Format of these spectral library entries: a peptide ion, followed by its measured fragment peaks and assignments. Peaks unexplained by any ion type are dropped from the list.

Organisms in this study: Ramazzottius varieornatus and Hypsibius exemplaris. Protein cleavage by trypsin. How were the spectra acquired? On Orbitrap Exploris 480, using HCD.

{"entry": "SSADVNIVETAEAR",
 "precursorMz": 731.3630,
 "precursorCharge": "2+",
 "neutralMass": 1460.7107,
 "msms": {"157.061": [10, "b2-H2O"], "175.071": [15, "b2"], "228.099": [14, "b3-H2O"], "228.133": [4, "NI internal"], "246.156": [15, "y2"], "274.102": [11, "SAD internal"], "343.126": [11, "b4-H2O"], "361.135": [40, "b4"], "432.206": [10, "a5"], "442.194": [11, "b5-H2O"], "446.237": [6, "y4"], "460.206": [10, "b5"], "547.282": [18, "y5"], "557.220": [8, "b6-NH3"], "574.250": [6, "b6"], "658.319": [5, "y6-H2O"], "676.325": [40, "y6"], "687.337": [8, "b7"], "775.394": [98, "y7"], "888.472": [30, "y8"], "1002.522": [100, "y9"], "1101.588": [21, "y10"], "1216.626": [24, "y11"]}}
Chance of being right: 0.99

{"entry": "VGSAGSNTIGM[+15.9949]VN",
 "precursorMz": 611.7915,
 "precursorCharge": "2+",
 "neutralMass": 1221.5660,
 "msms": {"133.061": [100, "y1"], "205.064": [40, "GM[+15.9949] internal"], "215.103": [10, "y2-NH3"], "232.129": [46, "y2"], "244.129": [7, "b3"], "287.171": [7, "a4"], "304.132": [10, "GM[+15.9949]V internal"], "315.167": [7, "b4"], "436.185": [11, "y4"], "549.273": [9, "y5"], "573.263": [7, "b7"], "656.300": [12, "b8-H2O"], "826.409": [18, "b10-H2O"], "844.420": [25, "b10"], "991.454": [12, "b11"]}}
Chance of being right: 0.99

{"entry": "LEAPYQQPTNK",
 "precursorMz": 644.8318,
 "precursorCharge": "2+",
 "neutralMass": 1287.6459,
 "msms": {"147.112": [10, "y1"], "215.139": [46, "a2"], "233.130": [15, "PY-CO internal"], "243.135": [100, "b2"], "261.123": [11, "PY internal"], "314.171": [20, "b3"], "389.180": [12, "PYQ internal"], "442.235": [12, "y4-NH3"], "459.257": [57, "y4"], "488.249": [85, "y8(2+)"], "523.768": [28, "y9(2+)"], "570.292": [19, "y5-NH3"], "587.316": [10, "y5"], "588.284": [13, "y10(2+)"], "715.373": [25, "y6"], "878.428": [31, "y7"], "958.456": [10, "y8-NH3"], "975.491": [86, "y8"], "1046.518": [33, "y9"]}}
Chance of being right: 0.99